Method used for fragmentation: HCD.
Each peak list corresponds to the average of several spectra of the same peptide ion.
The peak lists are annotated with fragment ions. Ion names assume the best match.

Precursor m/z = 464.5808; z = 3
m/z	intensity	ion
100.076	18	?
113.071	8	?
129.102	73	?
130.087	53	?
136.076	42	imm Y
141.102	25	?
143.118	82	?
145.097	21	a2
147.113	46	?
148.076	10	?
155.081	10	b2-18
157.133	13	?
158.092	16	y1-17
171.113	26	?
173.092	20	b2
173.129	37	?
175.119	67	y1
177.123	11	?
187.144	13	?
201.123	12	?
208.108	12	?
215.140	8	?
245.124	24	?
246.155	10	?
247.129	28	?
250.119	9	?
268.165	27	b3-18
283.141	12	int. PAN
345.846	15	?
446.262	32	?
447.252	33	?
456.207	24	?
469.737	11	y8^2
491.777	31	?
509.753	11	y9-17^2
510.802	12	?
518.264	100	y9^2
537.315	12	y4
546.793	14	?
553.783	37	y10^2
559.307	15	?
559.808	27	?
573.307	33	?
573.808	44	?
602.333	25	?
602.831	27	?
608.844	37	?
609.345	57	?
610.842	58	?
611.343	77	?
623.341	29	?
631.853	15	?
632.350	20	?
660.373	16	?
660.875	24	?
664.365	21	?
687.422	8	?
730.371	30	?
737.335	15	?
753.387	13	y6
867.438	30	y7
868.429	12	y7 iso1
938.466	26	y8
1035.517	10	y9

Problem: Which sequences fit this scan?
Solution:
  ATIAPANSEYAKR [secure, 99%]